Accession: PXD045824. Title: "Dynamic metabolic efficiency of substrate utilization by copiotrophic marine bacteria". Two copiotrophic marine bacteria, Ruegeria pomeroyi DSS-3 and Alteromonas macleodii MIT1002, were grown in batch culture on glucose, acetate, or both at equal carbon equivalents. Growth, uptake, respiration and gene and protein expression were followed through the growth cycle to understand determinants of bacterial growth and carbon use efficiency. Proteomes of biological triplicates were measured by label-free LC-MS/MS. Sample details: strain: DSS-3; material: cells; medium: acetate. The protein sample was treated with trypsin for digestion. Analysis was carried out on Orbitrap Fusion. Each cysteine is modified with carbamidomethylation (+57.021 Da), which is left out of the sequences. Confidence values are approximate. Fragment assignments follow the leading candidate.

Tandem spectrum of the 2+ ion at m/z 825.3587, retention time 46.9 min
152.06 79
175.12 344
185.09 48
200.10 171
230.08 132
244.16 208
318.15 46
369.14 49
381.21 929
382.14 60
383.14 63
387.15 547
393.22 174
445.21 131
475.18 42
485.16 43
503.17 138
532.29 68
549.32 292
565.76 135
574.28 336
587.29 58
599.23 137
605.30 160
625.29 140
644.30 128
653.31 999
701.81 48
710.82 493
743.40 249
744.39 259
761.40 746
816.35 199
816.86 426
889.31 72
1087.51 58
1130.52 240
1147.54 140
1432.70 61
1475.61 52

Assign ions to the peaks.
y_1 +R (175.12) | y_3 +FA (393.22) | y_4 +R (549.32) | y_6 +PD (761.40) | y_10 (1147.54) | y_10^2 (574.28) | y_12^2 +GT (653.31) | y_13^2 +D (710.82) | b_2 +ND (230.08) | b_5 +DGT (503.17) | b_9 (889.31) | b_14 (1475.61) | y_4-NH3 (532.29) | y_6-H2O (743.40) | y_10-NH3 (1130.52) | y_10-NH3^2 (565.76) | y_12-H2O^2 (644.30) | b_5-H2O (485.16) | p-H2O^2 (816.35) | internal PS (185.09) | internal PSSD (387.15) | internal PDRFA (587.29) | internal PSSDPD (599.23)

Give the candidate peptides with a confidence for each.
  NDDGTPSSDPDRFAR (0.99)

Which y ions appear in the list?
y1, y3, y4, y6, y10, y12 and y13.

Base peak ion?
The ion y_12^2 gives the peak at m/z 653.31; it corresponds to the last 12 residues (GTPSSDPDRFAR), charge 2+.